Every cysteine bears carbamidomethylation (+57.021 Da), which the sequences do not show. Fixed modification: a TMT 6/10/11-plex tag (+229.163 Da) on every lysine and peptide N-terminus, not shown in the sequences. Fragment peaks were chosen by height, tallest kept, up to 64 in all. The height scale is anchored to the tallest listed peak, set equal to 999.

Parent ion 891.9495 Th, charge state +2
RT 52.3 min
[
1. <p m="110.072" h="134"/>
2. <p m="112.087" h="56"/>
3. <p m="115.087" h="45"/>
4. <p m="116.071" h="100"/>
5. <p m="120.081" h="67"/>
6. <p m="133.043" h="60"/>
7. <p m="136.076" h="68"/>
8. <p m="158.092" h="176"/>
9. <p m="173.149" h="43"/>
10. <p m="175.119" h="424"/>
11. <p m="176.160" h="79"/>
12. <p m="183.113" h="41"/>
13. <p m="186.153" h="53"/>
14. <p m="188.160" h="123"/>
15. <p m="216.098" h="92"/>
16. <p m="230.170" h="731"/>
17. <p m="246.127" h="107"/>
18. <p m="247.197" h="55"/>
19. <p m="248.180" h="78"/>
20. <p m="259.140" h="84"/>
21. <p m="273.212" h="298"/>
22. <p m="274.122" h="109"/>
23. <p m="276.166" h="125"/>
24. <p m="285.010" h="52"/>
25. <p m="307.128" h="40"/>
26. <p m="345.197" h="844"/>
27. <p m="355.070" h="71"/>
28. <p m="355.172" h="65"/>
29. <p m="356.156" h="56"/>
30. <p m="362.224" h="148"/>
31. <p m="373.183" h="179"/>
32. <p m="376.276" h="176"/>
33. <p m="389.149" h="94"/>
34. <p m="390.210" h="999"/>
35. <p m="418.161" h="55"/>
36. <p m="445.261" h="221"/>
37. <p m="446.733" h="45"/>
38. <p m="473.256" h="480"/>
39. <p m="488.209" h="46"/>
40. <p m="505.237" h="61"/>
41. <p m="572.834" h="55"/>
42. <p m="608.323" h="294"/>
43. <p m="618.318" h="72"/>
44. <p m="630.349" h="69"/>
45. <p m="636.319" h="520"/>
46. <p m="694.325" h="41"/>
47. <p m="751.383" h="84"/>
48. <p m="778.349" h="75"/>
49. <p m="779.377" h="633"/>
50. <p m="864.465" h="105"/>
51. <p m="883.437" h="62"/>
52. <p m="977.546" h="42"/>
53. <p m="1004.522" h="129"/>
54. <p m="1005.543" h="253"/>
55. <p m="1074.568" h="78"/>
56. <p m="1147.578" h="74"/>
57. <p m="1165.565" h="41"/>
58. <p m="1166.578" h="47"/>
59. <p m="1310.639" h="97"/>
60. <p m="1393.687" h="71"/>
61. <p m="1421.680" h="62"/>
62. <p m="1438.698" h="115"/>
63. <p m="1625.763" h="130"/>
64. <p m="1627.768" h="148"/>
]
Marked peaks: 175.119 [y1 +R], 276.166 [y2 +T], 390.210 [y3 +N], 505.237 [y4 +D], 618.318 [y5 +L], 778.349 [y6 +C], 1004.522 [y8 +LL], 1147.578 [y9 +E(+14.02)], 1310.639 [y10 +Y], 1438.698 [y11 +Q], 345.197 [b1 +D], 473.256 [b2 +Q], 636.319 [b3 +Y], 779.377 [b4 +E(+14.02)], 1005.543 [b6 +LL], 1165.565 [b7 +C], 1393.687 [b9 +LD], 158.092 [y1-NH3], 259.140 [y2-NH3], 373.183 [y3-NH3], 488.209 [y4-NH3], 1421.680 [y11-NH3], 445.261 [a2], 608.323 [a3], 751.383 [a4], 977.546 [a6], 883.437 [prec-NH3(2+)], 216.098 [int NT], 246.127 [int LC-CO], 274.122 [int LC], 307.128 [int YE(+14.02)], 389.149 [int CLD], 112.087 [R-NH3 immonium], 133.043 [C(cam) immonium], 136.076 [Y immonium], 230.170 [tag ion], 1166.578 [b7 13C]
Hits:
* DQYE(+14.02)LLCLDNTR (90%)
Modified residues: methylation on E4
Elemental formula: C73[13C]4H124N19[15N]O26S
Calculated monoisotopic mass: 1781.8821 Da
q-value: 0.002
Protein match: Serotransferrin (Tf, Q921I1)
Taxon: Mus musculus
Observed mass: 1781.884 Da

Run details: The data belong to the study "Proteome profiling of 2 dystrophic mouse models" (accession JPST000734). The sample was taken from Mus musculus. Proteins were proteolysed with trypsin. Acquisition details: instrument Q Exactive, fragmentation HCD.